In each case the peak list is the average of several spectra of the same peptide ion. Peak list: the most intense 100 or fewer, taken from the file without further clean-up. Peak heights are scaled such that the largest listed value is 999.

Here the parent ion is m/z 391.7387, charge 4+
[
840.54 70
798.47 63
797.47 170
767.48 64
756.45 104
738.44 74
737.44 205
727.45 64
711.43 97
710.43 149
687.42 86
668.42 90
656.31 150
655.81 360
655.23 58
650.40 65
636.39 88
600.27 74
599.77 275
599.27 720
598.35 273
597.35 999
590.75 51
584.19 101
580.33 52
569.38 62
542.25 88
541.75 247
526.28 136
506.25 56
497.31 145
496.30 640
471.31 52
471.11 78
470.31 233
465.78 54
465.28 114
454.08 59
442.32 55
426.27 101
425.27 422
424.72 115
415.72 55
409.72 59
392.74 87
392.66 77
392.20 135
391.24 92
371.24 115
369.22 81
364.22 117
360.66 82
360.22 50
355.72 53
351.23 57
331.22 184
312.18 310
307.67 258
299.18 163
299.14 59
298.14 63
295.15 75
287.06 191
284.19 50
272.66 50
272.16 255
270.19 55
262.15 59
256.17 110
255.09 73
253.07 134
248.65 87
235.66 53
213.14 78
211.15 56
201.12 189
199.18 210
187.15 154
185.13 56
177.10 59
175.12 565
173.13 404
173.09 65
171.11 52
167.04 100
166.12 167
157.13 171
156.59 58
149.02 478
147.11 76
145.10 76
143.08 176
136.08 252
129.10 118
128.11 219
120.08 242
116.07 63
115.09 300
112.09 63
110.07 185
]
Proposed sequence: VTLRVPTSLTALHR (prob. 99%)
Mods: none; Molecular formula: C69H122N22O19; Order not fixed by the main ion series: V1-T2, L3-R4, P6-T7
Peak assignments:
H immonium: 110.07
R-NH3 immonium: 112.09
y2^2: 156.59
a2: 173.13
y1: 175.12
b2: 201.12
y3^2: 213.14
b4^2: 235.66
y4^2: 248.65
y2-NH3: 295.15
y5^2: 299.18
y2: 312.18
y6^2: 355.72
internal-TLR: 371.24
y3: 425.27
y3 13C: 426.27
a4: 442.32
b4: 470.31
b4 13C: 471.31
y4: 496.30
y4 13C: 497.31
b5: 569.38
y5-NH3: 580.33
y5: 597.35
y5 13C: 598.35
y6: 710.43
y6 13C: 711.43
b7: 767.48
y7: 797.47
y7 13C: 798.47

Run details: Sample source (organism): Escherichia coli. Fragmentation was carried out by HCD.